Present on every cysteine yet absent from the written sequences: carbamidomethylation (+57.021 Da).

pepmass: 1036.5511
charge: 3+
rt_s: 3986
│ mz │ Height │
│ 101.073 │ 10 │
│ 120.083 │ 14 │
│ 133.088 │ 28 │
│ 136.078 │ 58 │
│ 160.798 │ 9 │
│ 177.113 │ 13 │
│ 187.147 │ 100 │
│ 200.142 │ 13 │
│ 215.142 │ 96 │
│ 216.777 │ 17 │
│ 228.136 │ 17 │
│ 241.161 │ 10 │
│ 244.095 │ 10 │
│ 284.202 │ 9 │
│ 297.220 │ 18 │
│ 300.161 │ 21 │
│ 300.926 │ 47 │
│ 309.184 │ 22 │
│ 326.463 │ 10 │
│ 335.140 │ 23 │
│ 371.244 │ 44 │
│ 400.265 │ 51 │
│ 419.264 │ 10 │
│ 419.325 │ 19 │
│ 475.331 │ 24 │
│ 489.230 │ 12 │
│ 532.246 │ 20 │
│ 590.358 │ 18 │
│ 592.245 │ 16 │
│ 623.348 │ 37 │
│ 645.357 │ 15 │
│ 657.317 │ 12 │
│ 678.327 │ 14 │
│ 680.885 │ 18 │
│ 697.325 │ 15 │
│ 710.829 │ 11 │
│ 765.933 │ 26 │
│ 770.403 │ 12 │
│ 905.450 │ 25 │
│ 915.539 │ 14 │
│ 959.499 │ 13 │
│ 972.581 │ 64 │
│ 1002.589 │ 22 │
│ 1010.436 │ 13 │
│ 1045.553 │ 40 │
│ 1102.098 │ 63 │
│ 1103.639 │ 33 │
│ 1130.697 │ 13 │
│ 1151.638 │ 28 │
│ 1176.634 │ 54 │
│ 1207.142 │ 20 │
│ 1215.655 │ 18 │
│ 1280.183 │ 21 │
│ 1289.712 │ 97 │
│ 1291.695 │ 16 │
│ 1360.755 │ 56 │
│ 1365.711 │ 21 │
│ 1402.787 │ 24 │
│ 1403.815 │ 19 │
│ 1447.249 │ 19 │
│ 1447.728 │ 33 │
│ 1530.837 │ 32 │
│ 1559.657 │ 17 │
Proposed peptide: TLYGNEQVLTNCALGLAGETGELIDSIKK - very strong
PTMs: only the fixed ones; Calculated monoisotopic mass: 3106.5856 Da; Bond coverage: 14 of 28; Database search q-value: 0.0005; Residues whose order the peaks leave open: T1-L2, G4-N5, T10-L14, G15-L16, G18-E19, G21-I24, S26-K29
Fragment annotation: y4+ (475.331), y5+ (590.358), y9+ (1002.589), y10+ (1103.639), y12+ (1289.712), y12++ (645.357), y13+ (1360.755), y13++ (680.885), y15+ (1530.837), y15++ (765.933), y20++ (1045.553), y21++ (1102.098), y22++ (1151.638), y23++ (1215.655), y24++ (1280.183), y26++ (1365.711), y27++ (1447.249), b2+ (215.142), b6+ (678.327), b8+ (905.450), y23-NH3++ (1207.142), b5-NH3+ (532.246), a2+ (187.147), int(QV-CO) (200.142), int(QV) (228.136), int(NE) (244.095), int(LGL) (284.202), int(YGN) (335.140), imm(Q) (101.073), imm(Y) (136.078)

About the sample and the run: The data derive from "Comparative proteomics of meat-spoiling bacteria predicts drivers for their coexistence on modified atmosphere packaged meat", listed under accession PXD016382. Conditions of this sample: material: bacterial cells; medium: meat simulation medium; time: exponential growth phase. Digest: trypsin. Fragmentation by HCD; spectra measured on Q Exactive HF-X.